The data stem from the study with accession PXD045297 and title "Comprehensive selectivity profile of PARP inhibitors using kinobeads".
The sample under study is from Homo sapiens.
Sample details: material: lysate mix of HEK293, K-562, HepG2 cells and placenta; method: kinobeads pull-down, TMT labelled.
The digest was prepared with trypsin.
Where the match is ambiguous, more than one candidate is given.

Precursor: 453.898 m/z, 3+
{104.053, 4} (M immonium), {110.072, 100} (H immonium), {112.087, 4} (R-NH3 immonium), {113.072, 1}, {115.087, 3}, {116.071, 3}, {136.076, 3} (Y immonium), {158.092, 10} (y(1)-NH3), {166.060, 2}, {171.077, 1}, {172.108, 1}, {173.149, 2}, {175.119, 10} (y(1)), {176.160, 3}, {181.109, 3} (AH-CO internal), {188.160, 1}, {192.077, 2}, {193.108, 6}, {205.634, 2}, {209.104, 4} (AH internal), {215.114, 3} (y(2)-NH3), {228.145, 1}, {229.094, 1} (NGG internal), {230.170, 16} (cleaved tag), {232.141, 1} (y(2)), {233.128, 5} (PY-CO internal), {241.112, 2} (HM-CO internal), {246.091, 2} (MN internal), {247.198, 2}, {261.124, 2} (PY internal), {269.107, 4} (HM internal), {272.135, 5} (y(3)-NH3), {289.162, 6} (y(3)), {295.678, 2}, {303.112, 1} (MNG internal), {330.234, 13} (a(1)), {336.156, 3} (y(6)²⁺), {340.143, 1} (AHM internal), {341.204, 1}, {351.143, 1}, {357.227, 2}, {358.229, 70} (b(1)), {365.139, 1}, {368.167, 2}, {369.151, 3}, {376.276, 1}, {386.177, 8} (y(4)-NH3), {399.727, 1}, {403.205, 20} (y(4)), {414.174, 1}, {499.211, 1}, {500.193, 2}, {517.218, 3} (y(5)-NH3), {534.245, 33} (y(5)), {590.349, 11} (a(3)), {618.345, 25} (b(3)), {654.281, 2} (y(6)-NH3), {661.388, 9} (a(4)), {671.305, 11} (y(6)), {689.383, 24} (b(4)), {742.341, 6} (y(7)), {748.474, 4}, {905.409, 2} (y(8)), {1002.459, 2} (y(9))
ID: [TMT6plex]-QPYAHMNGGR [99%]
Mods: a TMT 6/10/11-plex tag on the N-terminus; Molecular formula: C55[13C]4H91N18[15N]O16S; Calculated monoisotopic mass: 1358.6716 Da; Bond coverage: 9 of 9; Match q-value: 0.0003; Species: Homo sapiens; Neutral mass: 1358.672 Da; Residues the ladder does not order: none